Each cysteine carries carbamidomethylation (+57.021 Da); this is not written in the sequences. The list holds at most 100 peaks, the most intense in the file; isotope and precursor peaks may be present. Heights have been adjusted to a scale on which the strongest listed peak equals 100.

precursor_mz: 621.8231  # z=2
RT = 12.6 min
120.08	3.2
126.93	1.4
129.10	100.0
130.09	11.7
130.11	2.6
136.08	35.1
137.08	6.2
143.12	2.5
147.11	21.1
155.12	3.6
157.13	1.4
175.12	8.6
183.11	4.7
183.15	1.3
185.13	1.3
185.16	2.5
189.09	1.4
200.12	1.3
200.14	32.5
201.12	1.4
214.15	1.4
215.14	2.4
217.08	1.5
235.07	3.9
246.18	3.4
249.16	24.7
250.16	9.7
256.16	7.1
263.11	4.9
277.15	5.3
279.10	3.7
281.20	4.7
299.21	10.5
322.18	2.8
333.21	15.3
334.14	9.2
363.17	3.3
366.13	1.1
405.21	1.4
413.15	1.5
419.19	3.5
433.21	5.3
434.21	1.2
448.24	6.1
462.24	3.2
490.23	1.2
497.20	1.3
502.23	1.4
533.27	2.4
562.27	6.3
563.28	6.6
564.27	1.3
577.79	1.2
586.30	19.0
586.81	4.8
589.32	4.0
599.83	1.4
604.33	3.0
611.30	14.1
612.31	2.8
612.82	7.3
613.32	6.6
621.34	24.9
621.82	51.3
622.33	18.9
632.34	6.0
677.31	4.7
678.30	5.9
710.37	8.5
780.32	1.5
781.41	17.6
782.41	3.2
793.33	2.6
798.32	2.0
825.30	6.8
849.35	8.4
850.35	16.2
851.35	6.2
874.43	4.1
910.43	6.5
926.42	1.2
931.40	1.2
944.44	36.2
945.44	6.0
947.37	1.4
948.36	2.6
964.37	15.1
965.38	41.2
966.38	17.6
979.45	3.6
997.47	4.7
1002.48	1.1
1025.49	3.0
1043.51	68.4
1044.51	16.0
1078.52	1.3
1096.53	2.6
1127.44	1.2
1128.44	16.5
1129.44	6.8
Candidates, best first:
#1 AKVM[Dioxidation]AVYDSVK | very likely, 90%
PTMs: dioxidation on M4; Elemental formula: C54H91N13O18S; Monoisotopic mass: 1241.6326 Da; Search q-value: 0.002; Neutral mass: 1241.632 Da
Explained peaks: 129.10: y1-H2O+; 130.09: y1-NH3+; 130.11: y1-H2O+ 13C; 136.08: imm(Y); 137.08: imm(Y) 13C; 147.11: y1+; 183.11: b2-NH3+; 200.14: b2+; 235.07: internal M[Dioxidation]A; 246.18: y2+; 263.11: internal VM[Dioxidation]; 279.10: internal YD; 281.20: b3-H2O+; 299.21: b3+; 333.21: y3+; 334.14: internal VM[Dioxidation]A; 366.13: internal YDS; 433.21: internal VM[Dioxidation]AV; 434.21: internal VM[Dioxidation]AV 13C; 448.24: y4+; 462.24: b4+; 490.23: b9-H2O++; 497.20: internal M[Dioxidation]AVY; 533.27: b5+; 577.79: y10-NH3++; 586.30: y10++; 586.81: y10++ 13C; 611.30: y5+; 612.31: y5+ 13C; 612.82: p-H2O++; 613.32: p-H2O++ 13C; 621.82: p++; 632.34: b6+; 710.37: y6+; 781.41: y7+; 782.41: y7+ 13C; 910.43: b8+; 926.42: y8-H2O+; 944.44: y8+; 945.44: y8+ 13C; 979.45: b9-H2O+; 997.47: b9+; 1025.49: y9-H2O+; 1043.51: y9+; 1044.51: y9+ 13C; 1078.52: b10-H2O+; 1096.53: b10+

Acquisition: Proteins were subjected to digestion with trypsin. Fragmentation was carried out by HCD.